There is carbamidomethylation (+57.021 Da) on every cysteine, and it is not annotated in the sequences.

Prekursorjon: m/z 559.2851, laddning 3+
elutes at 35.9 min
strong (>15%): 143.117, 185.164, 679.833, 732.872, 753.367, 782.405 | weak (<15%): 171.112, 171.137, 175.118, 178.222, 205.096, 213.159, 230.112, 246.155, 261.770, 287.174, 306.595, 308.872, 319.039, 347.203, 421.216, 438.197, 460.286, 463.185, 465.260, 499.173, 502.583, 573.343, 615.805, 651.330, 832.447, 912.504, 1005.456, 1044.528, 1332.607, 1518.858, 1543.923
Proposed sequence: AVFGADGEQLDELRR - 99%
Modified residues: none; Elemental formula: C71H114N22O25; Mass error: +0.6 ppm; Explained intensity: 42%; Bonds covered: 6 of 14; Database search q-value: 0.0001; Neutral mass: 1674.833 Da; Order not shown by the fragments: A1-V2, G4-A5, D6-E8, Q9-D11, E12-R14
Peak labels: 753.367: y13++; 679.833: y12++; 143.117: a2; 171.112: b2; 615.805: y10++; 175.118: y1; 205.096: internal-FG; 573.343: y4; 465.260: y7++; 502.583: y13+++; 287.174: y4++
Probably co-isolated: LVYTRPDGLSDLTAR [z=3] - 213.159: b2; 246.155: y2; 347.203: y3; 460.286: y4; 832.447: y8; 1044.528: y10

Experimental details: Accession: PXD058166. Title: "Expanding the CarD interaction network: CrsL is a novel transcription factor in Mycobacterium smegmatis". Sampled organism(s): Mycolicibacterium smegmatis. Recorded for this sample: material: cells; genotype: ApeB-FLAG; treatment: anhydrotetracycline induction; dose: 10 ng/mL anhydrotetracycline; time: stationary phase (24 h); medium: Middlebrook 7H9 with 0.2% glycerol and 0.05% Tween 80; extract: anti-FLAG immunoprecipitation eluate. Proteins were subjected to digestion with trypsin. Setup: Orbitrap Fusion Lumos, HCD.